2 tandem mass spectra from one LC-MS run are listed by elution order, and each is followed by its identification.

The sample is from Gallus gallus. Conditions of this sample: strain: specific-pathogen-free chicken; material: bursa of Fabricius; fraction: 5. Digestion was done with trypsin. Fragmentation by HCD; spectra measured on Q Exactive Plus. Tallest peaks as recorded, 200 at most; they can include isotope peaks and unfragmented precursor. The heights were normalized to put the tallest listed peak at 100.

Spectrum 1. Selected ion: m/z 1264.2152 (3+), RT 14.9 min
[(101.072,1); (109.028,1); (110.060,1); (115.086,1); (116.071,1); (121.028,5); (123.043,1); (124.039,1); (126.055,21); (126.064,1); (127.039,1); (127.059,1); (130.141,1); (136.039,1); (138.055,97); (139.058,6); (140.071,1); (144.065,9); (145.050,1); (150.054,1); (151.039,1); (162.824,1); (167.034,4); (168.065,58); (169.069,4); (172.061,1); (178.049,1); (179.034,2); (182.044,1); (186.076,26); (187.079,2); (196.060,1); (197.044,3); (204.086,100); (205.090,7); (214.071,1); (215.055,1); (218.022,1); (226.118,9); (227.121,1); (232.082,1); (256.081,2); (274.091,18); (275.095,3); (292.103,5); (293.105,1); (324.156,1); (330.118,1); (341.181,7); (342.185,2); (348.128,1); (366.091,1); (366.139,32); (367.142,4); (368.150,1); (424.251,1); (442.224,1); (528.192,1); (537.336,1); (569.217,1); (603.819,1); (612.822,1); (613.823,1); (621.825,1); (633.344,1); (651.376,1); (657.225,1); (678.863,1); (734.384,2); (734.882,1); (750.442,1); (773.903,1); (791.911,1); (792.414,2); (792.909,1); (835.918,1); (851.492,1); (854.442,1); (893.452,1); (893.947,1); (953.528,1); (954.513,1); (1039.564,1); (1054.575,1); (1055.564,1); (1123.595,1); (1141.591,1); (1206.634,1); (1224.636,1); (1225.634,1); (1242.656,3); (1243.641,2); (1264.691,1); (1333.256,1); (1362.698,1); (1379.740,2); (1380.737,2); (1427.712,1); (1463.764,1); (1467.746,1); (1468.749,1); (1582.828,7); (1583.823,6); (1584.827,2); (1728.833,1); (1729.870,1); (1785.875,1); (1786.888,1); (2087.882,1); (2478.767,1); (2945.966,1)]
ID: (tmt)-GHLNVTSTPQP, glycosylated (about 2409 Da of glycan, composition uncertain), taking the precursor as the M+2 isotope peak [90%]
Ions assigned:
y3+ +PQP: 341.181
y4+ +T: 442.224
y2-H2O+: 226.118
oxonium HexNAc fragment: 138.055
oxonium HexNAc fragment: 144.065
oxonium HexNAc-2H2O: 168.065
oxonium HexNAc-H2O: 186.076
oxonium HexNAc: 204.086
oxonium NeuAc-H2O: 274.091
oxonium NeuAc: 292.103
oxonium HexHexNAc: 366.139
Y1++: 791.911
Y0+: 1379.740
Y1+: 1582.828
Y2+: 1785.875
imm. Q: 101.072
reporter ion: 130.141
oxonium HexNAc fragment isotope: 139.058
oxonium HexNAc-2H2O isotope: 169.069
oxonium HexNAc-H2O isotope: 187.079
oxonium HexNAc isotope: 205.090
y2-H2O+ isotope: 227.121
oxonium NeuAc-H2O isotope: 275.095
oxonium NeuAc isotope: 293.105
y3+ isotope: 342.185
oxonium HexHexNAc isotope: 367.142
Y1++ isotope: 792.414
Y1++ 2nd isotope: 792.909
Y0+ isotope: 1380.737
Y1+ isotope: 1583.823
Y1+ 2nd isotope: 1584.827
Y2+ isotope: 1786.888

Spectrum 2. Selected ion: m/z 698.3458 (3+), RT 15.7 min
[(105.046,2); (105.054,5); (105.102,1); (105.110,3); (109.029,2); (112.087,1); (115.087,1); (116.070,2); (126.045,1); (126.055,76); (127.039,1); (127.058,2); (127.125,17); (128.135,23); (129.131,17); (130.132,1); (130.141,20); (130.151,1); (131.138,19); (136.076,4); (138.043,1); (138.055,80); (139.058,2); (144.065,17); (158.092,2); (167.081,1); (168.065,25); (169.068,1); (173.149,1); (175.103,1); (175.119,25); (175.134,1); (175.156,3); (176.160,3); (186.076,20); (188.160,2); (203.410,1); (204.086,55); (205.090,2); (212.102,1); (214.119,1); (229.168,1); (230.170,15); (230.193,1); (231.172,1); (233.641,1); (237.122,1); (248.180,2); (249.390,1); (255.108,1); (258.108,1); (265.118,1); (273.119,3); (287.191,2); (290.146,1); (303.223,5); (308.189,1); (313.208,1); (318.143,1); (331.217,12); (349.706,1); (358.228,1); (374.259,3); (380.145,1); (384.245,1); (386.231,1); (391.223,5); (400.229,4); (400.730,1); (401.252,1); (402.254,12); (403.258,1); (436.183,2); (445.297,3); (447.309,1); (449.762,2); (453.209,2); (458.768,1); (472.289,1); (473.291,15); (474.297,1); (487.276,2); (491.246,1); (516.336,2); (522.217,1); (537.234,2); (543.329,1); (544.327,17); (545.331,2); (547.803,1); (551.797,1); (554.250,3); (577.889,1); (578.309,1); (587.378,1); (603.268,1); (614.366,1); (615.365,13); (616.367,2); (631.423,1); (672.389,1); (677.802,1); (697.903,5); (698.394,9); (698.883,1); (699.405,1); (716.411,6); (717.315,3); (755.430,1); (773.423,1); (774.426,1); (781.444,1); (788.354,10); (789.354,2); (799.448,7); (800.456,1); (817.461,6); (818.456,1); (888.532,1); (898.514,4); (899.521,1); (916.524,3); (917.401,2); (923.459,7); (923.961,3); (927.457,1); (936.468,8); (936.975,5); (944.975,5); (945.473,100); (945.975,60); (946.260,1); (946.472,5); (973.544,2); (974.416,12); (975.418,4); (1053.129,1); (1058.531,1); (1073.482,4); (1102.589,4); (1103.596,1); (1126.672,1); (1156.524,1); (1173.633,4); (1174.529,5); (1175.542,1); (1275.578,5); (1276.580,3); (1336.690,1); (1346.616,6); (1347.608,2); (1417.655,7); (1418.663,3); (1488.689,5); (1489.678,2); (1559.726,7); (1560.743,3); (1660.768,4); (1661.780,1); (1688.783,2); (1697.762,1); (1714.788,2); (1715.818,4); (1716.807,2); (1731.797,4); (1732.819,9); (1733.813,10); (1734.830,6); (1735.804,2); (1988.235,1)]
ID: (tmt)-TAAAATTVGEAYTYDR with O-linked sugar of composition HexNAc1 (+203.079 Da); the site is not settled [90%]
Ions assigned:
y1+ +R: 175.119
y2+ +D: 290.146
y3+ +Y: 453.209
y4+ +T: 554.250
y5+ +Y: 717.315
y6+ +A: 788.354
y7+ +E: 917.401
y8+ +G: 974.416
y9+ +V: 1073.482
y10+ +T: 1174.529
y11+ +T: 1275.578
y12+ +A: 1346.616
y13+ +A: 1417.655
y14+ +A: 1488.689
y15+ +A: 1559.726
b1+ +(tmt)-T: 331.217
b2+ +A: 402.254
b3+ +A: 473.291
b4+ +A: 544.327
b5+ +A: 615.365
b6+ +T: 716.411
b7+ +T: 817.461
b8+ +V: 916.524
b9+ +G: 973.544
b10+ +E: 1102.589
b11+ +A: 1173.633
b15+: 1715.818
y1-NH3+: 158.092
y2-NH3+: 273.119
y3-NH3+: 436.183
y4-NH3+: 537.234
b2-H2O+: 384.245
b7-H2O+: 799.448
b8-H2O+: 898.514
a1+: 303.223
a2+: 374.259
a3+: 445.297
a8+: 888.532
oxonium HexNAc fragment: 138.055
oxonium HexNAc fragment: 144.065
oxonium HexNAc-2H2O: 168.065
oxonium HexNAc-H2O: 186.076
oxonium HexNAc: 204.086
Y0++: 945.473
internal AAA: 214.119
internal YT-CO: 237.122
internal GEA: 258.108
internal YT: 265.118
internal TYD: 380.145
imm. R-NH3: 112.087
imm. Y: 136.076
intact tag: 230.170
reporter ion: 127.125
reporter ion: 128.135
reporter ion: 129.131
reporter ion: 130.132
reporter ion: 130.141
reporter ion: 131.138
oxonium HexNAc fragment isotope: 139.058
oxonium HexNAc-2H2O isotope: 169.068
oxonium HexNAc isotope: 205.090
intact tag isotope: 231.172
b2+ isotope: 403.258
b3+ isotope: 474.297
b4+ isotope: 545.331
b5+ isotope: 616.367
y6+ isotope: 789.354
b7-H2O+ isotope: 800.456
b8-H2O+ isotope: 899.521
Y0++ isotope: 945.975
Y0++ 2nd isotope: 946.472
y8+ isotope: 975.418
b10+ isotope: 1103.596
y10+ isotope: 1175.542
y11+ isotope: 1276.580
y12+ isotope: 1347.608
y13+ isotope: 1418.663
y15+ isotope: 1560.743
b15+ isotope: 1716.807